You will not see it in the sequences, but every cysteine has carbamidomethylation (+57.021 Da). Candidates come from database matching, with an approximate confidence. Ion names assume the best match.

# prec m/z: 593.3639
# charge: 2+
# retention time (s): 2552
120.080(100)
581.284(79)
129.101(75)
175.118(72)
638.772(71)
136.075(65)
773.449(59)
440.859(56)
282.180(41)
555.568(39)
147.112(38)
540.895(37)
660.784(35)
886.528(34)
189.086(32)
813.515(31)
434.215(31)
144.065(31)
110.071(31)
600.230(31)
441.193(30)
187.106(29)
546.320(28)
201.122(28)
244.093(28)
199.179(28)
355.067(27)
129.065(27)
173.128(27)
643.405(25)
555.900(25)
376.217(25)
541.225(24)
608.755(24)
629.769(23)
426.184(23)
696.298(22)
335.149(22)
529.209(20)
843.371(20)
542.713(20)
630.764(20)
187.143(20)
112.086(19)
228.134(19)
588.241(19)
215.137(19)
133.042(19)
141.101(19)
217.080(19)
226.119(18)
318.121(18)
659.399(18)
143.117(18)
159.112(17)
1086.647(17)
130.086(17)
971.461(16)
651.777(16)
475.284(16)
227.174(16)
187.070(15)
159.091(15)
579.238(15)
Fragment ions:
m/z 129.101: y1-H2O
m/z 130.086: y1-NH3
m/z 147.112: y1
m/z 159.112: a2
m/z 187.106: b2
m/z 282.180: b3-H2O
m/z 376.217: y4
m/z 475.284: y5
m/z 546.320: y6
m/z 659.399: y7
m/z 773.449: y8
m/z 886.528: y9
m/z 1086.647: y11
Candidate sequences:
1. VSLLNLAVAGTK | secure
Modified residues: none; Matched intensity: 22%; Backbone bonds with an ion: 9 of 11; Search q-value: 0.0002; Order not shown by the fragments: A9-T11

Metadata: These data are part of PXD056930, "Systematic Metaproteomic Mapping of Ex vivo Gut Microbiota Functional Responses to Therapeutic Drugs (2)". The study tests how 312 therapeutic compounds affect the metaproteomes of six ex vivo cultured human gut microbiota, looking at functional redundancy and antimicrobial resistance proteins. This deposit holds two label-free runs from the drug-screen plates. Sample conditions: organism: human gut metagenome; material: feces (ex vivo cultured gut microbiota). Enzyme used for proteolysis: trypsin. The measurements used Orbitrap Exploris 480 as the mass spectrometer and HCD for fragmentation.